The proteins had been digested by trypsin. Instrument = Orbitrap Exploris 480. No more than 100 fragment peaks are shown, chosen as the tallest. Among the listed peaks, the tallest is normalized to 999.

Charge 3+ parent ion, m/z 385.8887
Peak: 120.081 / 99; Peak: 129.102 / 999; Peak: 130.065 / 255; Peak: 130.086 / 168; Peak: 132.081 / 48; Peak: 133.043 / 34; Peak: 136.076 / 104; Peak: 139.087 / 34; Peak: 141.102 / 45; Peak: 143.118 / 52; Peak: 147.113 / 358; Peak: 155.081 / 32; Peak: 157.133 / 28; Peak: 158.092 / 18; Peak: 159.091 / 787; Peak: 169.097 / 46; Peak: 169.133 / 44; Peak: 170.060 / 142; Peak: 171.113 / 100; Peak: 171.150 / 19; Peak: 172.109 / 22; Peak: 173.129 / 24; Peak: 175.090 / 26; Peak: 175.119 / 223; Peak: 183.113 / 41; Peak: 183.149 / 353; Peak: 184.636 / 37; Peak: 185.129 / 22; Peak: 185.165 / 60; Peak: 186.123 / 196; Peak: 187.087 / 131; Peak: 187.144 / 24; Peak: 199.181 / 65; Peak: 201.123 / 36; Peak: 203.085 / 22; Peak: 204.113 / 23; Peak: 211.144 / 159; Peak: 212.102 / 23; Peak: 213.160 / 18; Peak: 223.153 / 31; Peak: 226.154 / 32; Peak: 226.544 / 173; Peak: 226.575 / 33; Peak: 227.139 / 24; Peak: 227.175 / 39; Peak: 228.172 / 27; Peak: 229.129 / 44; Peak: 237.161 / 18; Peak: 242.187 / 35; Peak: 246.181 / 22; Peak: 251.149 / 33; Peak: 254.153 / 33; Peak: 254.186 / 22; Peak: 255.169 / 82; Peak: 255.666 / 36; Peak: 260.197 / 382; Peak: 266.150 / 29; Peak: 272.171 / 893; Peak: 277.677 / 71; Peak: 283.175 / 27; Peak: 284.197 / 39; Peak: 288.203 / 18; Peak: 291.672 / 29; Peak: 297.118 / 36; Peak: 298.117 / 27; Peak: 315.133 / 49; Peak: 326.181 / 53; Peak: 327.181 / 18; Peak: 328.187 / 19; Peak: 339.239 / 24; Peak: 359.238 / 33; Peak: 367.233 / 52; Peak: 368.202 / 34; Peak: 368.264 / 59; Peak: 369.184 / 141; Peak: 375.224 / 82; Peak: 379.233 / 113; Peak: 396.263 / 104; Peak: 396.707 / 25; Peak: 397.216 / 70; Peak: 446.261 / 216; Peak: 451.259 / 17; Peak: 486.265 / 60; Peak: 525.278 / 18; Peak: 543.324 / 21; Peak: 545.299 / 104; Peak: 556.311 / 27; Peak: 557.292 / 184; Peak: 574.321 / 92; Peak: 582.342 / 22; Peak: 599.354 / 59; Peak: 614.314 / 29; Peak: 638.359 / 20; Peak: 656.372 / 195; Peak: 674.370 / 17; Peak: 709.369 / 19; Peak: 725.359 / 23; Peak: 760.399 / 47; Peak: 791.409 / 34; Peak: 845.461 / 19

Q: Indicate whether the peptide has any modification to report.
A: None to report.

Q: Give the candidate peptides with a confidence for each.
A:
1) GKPIWQADLK	99%

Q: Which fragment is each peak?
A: 147.113: y1; 260.197: y2; 375.224: y3; 446.261: y4; 574.321: y5; 760.399: y6; 186.123: b2; 283.175: b3; 396.263: b4; 582.342: b5; 291.672: b5^2; 129.102: y1-H2O; 130.086: y1-NH3; 242.187: y2-H2O; 556.311: y5-H2O; 557.292: y5-NH3; 169.097: b2-NH3; 266.150: b3-NH3; 379.233: b4-NH3; 368.264: a4; 339.239: internal KPI; 525.278: internal PIWQ; 159.091: imm W
Likely interfering peptide: LGLVDPR, charge 2, m/z 385.23; its peaks: 171.113: b2; 175.119: y1; 272.171: y2; 284.197: b3; 486.265: y4; 599.354: y5; 656.372: y6